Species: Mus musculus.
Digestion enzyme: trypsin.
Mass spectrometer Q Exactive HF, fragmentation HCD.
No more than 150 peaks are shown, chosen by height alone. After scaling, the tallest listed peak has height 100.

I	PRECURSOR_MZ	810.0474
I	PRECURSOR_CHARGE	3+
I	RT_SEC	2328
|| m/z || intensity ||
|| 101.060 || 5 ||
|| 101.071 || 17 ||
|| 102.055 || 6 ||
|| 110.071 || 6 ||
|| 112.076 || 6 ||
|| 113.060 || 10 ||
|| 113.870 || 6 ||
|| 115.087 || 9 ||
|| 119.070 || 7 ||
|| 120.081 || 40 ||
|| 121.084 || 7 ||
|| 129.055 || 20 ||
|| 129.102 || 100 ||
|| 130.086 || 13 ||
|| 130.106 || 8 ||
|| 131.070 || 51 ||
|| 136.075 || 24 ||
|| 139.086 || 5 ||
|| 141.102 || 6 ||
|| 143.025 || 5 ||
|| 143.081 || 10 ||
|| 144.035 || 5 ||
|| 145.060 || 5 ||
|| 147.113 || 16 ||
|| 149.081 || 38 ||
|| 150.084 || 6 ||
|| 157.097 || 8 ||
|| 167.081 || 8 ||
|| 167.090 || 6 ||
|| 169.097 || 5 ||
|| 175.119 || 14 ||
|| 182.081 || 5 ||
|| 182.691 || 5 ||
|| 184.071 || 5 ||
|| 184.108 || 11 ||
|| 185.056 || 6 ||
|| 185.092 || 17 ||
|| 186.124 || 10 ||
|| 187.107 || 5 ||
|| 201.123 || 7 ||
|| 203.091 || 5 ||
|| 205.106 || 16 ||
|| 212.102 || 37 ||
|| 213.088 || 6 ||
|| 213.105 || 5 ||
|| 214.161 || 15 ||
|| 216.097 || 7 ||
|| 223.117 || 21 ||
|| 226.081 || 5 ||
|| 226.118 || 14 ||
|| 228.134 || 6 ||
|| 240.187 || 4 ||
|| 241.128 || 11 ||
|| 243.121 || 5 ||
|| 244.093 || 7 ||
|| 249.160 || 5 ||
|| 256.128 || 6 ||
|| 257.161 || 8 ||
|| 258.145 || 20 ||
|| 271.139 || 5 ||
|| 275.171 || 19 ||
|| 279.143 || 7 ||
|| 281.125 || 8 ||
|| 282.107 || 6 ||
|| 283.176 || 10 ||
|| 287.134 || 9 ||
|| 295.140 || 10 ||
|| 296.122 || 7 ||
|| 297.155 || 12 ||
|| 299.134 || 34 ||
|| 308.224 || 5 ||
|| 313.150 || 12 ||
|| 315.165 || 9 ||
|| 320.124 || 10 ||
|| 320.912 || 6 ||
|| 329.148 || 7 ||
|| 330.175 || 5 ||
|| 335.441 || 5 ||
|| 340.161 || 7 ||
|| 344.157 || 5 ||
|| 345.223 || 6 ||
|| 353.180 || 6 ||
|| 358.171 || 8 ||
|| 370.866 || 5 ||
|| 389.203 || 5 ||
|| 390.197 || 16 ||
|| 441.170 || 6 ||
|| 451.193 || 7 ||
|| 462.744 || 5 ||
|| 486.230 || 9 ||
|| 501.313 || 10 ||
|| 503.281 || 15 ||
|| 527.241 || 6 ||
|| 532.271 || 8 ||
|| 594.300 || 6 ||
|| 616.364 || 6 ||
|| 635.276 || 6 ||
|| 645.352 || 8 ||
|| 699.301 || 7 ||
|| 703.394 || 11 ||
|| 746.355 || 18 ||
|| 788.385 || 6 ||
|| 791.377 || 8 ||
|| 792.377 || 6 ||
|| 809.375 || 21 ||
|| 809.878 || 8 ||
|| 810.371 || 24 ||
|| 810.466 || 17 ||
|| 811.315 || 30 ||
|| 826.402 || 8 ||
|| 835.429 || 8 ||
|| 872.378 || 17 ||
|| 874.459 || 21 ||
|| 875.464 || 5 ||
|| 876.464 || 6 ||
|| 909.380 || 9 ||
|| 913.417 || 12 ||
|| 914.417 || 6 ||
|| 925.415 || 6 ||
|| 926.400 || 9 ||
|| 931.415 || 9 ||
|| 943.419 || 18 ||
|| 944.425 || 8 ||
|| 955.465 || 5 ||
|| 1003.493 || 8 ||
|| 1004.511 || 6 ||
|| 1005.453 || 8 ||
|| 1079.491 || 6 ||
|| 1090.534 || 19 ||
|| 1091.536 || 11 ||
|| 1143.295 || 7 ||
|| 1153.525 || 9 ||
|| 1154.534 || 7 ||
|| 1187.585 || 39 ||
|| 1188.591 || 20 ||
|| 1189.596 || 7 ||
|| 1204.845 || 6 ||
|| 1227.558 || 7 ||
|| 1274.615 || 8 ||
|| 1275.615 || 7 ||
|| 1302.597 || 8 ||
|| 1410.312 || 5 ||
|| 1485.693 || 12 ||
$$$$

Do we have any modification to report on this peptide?
No modifications to list.

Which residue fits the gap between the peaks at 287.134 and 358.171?
Observed 71.037, residue mass 71.037, matched to alanine (A).

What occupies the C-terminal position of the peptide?
K, lysine.

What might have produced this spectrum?
AAGSAQGSNQAPNSPSEGNSLLDQK
Confidence: 99%
Alternative assignments: n/a

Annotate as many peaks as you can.
101.071	imm(Q)
102.055	imm(E)
115.087	a2
129.102	y1-H2O
130.086	y1-NH3
130.106	y1-H2O isotope
143.081	b2
147.113	y1
216.097	int. AGS
257.161	y2-H2O
258.145	y2-NH3
275.171	y2
281.125	int. PNS-H2O
287.134	b4
297.155	int. QAP
299.134	int. PNS
315.165	int. NSL
330.175	a5
340.161	b5-H2O
344.157	int. GSAQ
358.171	b5
390.197	y3
486.230	b6
503.281	y4
594.300	y11++
616.364	y5
703.394	y6
872.378	b10
874.459	y8
875.464	y8 isotope
876.464	y8 2nd isotope
925.415	b11-H2O
926.400	b11-NH3
943.419	b11
944.425	b11 isotope
1003.493	y9
1090.534	y10
1091.536	y10 isotope
1187.585	y11
1188.591	y11 isotope
1189.596	y11 2nd isotope
1274.615	y12
1275.615	y12 isotope

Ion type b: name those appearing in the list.
b2, b4, b5, b6, b10 and b11.

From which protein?
Cingulin-like protein 1 (Cgnl1, Q6AW69), residues 588 to 612.

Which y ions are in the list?
y1, y2, y3, y4, y5, y6, y8, y9, y10, y11 and y12.

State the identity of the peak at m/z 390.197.
The signal at m/z 390.197 is annotated y3: the last 3 residues (DQK), charge 1+.